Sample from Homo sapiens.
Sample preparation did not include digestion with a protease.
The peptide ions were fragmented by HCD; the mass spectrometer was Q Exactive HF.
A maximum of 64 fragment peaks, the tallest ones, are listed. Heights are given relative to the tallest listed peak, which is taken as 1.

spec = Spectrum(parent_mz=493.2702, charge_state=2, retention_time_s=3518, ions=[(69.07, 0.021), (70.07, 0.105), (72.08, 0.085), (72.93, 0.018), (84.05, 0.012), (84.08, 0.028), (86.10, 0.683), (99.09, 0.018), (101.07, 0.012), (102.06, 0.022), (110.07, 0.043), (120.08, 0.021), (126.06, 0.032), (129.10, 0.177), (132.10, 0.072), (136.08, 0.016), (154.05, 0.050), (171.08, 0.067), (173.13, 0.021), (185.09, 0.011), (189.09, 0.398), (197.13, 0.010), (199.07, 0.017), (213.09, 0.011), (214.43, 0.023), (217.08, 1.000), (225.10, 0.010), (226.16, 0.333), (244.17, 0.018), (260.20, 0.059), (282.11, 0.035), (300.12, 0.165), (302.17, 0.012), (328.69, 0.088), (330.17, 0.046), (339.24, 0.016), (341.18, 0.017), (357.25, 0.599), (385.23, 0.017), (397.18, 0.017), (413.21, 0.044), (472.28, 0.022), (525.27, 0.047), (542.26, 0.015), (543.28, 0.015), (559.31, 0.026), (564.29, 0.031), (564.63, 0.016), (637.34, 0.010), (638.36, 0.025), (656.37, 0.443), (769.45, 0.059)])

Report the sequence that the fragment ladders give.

Neutral precursor mass: 984.526 Da, from m/z 493.2702 at charge 2+.

In the y series, reading runs from the C-terminus and begins at water plus a proton (19.018):
y1 132.10: +113.08 = L/I
y2 260.20: +128.10 = K
y3 357.25: +97.05 = P
y4 472.28: +115.03 = D
y5 559.31: +87.03 = S
y6 656.37: +97.06 = P
y7 769.45: +113.08 = L/I
End of the y ladder to MH+: 216.08 = possibly C + L/I, or D + T, or E + S

With a proton (1.007) as the starting point, the b ladder from the N-terminus reads:
b2 217.08: +216.07 = possibly D + T, or E + S
b3 330.17: +113.09 = L/I

These singly charged ions give only part of the sequence: [216.07 Da]LPSDPKL. L stands for leucine or isoleucine, which have the same mass.

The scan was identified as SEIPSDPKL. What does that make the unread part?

216.07: SE, 216.075 by calculation
Whole peptide: calculated 984.513 Da, measured 984.526.

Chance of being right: 99%
Ions assigned: 217.08 [b2] | 86.10 [L/I immonium] | 357.25 [y3] | 656.37 [y6] | 189.09 [a2] | 226.16 [int(PK)] | 300.12 [int(PSD)] | 70.07 [P immonium] | 328.69 [y6++] | 132.10 [y1] | 260.20 [y2] | 769.45 [y7] | 525.27 [int(PSDPK)] | 330.17 [b3] | 413.21 [int(IPSD)] | 282.11 [int(PSD-H2O)] | 84.08 [K-NH3 immonium] | 559.31 [y5] | 638.36 [y6-H2O] | 472.28 [y4] | 102.06 [E immonium] | 385.23 [y7++] | 199.07 [b2-H2O] | 341.18 [int(DPK)] | 397.18 [int(PSDP)] | 339.24 [y3-H2O] | 302.17 [a3] | 84.05 [E-H2O immonium] | 185.09 [int(PS)] | 213.09 [int(DP)]